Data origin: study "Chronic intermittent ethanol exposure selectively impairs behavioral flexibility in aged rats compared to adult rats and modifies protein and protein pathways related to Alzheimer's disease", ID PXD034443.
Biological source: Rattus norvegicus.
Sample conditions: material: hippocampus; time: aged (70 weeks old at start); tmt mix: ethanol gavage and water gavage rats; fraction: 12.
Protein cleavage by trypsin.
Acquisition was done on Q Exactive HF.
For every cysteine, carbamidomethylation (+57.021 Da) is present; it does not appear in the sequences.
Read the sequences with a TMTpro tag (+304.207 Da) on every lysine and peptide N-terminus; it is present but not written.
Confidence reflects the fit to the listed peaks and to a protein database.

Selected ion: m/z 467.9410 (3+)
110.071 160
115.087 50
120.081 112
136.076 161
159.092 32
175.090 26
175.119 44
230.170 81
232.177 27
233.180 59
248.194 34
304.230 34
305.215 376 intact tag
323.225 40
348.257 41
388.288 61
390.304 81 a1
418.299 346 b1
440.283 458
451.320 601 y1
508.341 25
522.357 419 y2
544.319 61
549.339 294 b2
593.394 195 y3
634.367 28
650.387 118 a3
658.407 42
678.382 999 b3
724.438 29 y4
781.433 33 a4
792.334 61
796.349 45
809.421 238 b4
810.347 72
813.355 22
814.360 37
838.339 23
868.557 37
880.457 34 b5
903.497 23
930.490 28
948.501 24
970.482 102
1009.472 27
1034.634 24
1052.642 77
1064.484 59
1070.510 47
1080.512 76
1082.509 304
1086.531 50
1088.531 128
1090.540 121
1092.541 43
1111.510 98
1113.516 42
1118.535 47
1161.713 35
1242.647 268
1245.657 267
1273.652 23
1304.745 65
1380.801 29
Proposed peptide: IMEMAAK, 99%
Modifications: only the fixed ones
Formula: C49[13C]14H110N10[15N]4O16S2
Calculated monoisotopic mass: 1400.8017 Da
Error: -0.4 ppm
Organism: Rattus norvegicus
Measured neutral mass: 1400.801 Da
Order not shown by the fragments: none